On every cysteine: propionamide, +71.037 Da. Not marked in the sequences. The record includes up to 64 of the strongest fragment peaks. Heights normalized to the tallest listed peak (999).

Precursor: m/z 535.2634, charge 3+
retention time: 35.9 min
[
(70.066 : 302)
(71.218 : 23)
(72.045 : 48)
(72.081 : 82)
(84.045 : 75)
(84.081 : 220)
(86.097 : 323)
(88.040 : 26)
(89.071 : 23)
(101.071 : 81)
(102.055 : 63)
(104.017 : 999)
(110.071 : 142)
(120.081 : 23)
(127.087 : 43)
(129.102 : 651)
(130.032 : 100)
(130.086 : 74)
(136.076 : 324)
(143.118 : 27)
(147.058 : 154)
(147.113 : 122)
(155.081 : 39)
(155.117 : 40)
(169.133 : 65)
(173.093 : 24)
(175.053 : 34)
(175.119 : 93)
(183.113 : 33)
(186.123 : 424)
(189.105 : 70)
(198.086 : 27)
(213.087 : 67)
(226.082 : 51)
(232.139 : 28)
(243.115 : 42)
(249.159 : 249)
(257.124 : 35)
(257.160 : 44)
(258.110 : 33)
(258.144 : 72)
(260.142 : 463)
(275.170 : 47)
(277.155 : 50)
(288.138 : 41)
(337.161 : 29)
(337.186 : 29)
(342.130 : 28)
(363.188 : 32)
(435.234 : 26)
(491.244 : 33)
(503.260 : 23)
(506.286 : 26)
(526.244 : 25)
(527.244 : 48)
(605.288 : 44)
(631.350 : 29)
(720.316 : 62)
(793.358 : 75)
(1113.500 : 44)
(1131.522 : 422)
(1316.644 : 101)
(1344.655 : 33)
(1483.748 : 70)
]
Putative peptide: CIGKPGGSLDNSEQK (confidence 0.99)
Formula: C65H110N20O25S; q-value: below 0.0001; Source protein: Mitochondrial import inner membrane translocase subunit Tim13 (TIMM13, Q9Y5L4); Neutral mass: 1602.768 Da; Order taken from the database: C1-I2, G3-K4, P5-L9, S12-E13
Fragment assignments: 70.066 imm(P), 84.045 imm(E-H2O), 84.081 imm(K-NH3), 86.097 imm(L/I), 88.040 imm(D), 101.071 imm(Q), 102.055 imm(E), 129.102 y1-H2O, 130.086 y1-NH3, 147.058 a1, 147.113 y1, 257.160 y2-H2O, 258.144 y2-NH3, 260.142 a2, 275.170 y2, 288.138 b2, 491.244 y4, 527.244 internal PGGSLD, 605.288 y5, 720.316 y6, 1131.522 y11, 1316.644 y13

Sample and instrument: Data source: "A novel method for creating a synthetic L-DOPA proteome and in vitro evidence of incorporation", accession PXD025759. The analysed material came from Homo sapiens. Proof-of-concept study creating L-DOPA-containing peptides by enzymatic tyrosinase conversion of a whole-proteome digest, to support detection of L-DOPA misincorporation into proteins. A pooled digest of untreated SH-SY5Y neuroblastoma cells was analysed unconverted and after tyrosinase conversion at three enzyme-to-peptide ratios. Recorded for this sample: strain: SH-SY5Y; material: cell lysate tryptic digest (pooled, untreated cells); treatment: none (unconverted control digest); dose: none. Enzyme used for proteolysis: trypsin. Spectra were acquired on Q Exactive.